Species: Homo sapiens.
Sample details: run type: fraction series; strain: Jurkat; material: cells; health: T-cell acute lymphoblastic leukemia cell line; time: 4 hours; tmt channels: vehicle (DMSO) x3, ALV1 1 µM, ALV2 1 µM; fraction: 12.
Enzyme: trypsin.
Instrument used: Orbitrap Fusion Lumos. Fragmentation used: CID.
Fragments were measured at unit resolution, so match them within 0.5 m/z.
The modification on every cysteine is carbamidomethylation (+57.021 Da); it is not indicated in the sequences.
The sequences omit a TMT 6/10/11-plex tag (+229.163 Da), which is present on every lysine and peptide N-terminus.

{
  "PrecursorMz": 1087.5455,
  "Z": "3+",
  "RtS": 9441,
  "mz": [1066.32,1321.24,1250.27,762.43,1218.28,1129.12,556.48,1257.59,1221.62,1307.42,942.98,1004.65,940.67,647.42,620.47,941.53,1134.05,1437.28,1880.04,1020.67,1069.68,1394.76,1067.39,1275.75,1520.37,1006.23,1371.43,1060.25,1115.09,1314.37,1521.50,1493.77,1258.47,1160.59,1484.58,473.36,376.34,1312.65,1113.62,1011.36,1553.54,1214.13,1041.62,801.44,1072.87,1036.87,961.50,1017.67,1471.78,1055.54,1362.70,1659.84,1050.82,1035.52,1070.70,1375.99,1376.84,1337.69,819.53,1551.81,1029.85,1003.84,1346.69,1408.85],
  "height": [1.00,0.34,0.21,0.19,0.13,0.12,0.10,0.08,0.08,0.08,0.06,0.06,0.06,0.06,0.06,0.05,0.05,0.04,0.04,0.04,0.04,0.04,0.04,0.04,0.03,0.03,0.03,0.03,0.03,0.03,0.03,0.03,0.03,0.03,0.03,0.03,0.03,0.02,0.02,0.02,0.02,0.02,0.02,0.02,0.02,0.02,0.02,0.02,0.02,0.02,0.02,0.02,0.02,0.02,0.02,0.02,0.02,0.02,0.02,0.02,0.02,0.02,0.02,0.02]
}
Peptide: SQSDDGPIMWVRPGEQMIPTADM(ox)PK - 99%
PTMs: oxidation on M23 | Matched intensity: 35% | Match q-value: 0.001 | From protein: Lysine-specific demethylase 9 (RSBN1, Q5VWQ0) | Location: 522-546 | Stretches of unproven order: S1-D4, P7-M9, V11-R12, P13-E15, Q16-M17, P19-D22
Assignments: 376.34 is y1; 473.36 is y2; 620.47 is y3; 647.42 is b4; 762.43 is b5; 819.53 is b6; 942.98 is b15(2+); 1004.65 is y7; 1072.87 is b17(2+); 1129.12 is b18(2+); 1160.59 is b9; 1221.62 is y19(2+); 1250.27 is y20(2+); 1321.24 is b22(2+); 1346.69 is b10; 1394.76 is b23(2+); 1659.84 is y13